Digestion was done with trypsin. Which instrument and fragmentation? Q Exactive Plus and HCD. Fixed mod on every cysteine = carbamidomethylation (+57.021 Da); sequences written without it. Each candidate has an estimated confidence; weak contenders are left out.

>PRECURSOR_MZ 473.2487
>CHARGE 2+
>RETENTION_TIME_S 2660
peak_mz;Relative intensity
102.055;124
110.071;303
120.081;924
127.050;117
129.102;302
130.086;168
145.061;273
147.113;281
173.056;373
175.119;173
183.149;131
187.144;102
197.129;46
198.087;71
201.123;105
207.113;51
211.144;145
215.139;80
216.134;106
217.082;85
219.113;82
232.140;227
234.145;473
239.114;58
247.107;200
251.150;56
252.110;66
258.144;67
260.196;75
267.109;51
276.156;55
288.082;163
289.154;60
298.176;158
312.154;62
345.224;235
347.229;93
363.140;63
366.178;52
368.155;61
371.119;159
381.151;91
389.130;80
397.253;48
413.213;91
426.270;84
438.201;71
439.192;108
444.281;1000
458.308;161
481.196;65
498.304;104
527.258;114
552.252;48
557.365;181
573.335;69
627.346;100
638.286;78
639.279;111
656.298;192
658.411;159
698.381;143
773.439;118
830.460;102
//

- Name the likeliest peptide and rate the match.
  {"N(+0.98)GDTLPLSK": "99%"}

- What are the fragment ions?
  {"129.102": "y1-H2O", "130.086": "y1-NH3", "145.061": "a2", "147.113": "y1", "173.056": "b2", "216.134": "y2-H2O", "234.145": "y2", "288.082": "b3", "298.176": "int(PLS)", "347.229": "y3", "371.119": "b4-H2O", "389.130": "b4", "426.270": "y4-H2O", "444.281": "y4", "557.365": "y5", "658.411": "y6", "773.439": "y7", "830.460": "y8"}

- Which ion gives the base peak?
  The annotation at m/z 444.281 is y4, which stands for the last 4 residues (PLSK), charge 1+.

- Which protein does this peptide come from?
  U3 small nucleolar RNA-associated protein 4 homolog (UTP4, Q969X6), residues 369 to 377.